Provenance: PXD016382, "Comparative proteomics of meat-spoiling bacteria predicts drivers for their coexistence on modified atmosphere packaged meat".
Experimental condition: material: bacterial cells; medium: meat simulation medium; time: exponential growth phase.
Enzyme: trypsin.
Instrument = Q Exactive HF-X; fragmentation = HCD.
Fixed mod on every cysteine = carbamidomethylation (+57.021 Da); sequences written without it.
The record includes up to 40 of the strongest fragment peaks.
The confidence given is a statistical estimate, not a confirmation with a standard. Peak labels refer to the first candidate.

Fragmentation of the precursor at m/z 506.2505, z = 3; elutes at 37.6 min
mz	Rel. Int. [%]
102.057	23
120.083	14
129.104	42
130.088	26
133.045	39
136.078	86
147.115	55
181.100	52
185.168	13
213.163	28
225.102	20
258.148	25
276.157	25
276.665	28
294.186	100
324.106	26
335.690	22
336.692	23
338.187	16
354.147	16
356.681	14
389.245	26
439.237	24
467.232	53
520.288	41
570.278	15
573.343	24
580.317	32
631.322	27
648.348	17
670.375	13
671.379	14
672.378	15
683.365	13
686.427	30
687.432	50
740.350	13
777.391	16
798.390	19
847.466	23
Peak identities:
ion	m/z
y1	147.115
b4	467.232
y1-H2O	129.104
y4	520.288
immonium C(cam)	133.045
b5	580.317
y5-NH3	631.322
y3	389.245
y1-NH3	130.088
y2-H2O	258.148
y2	276.157
immonium E	102.057
y5	648.348
b3	338.187
y6	777.391
internal SHE	354.147
b6	740.350
Putative IDs:
1. LSHEICEQMLEK, 0.99
Modified residues: only the fixed ones
Formula: C63H105N17O22S2
Precursor mass error: +15.5 ppm
Bond coverage: 9 of 11
Measured neutral mass: 1515.730 Da
Apparently also in the isolation window: NTDLMTYR, 2+, precursor 507.25. Ions: y3 439.237, y4 570.278, y5 683.365, y6 798.390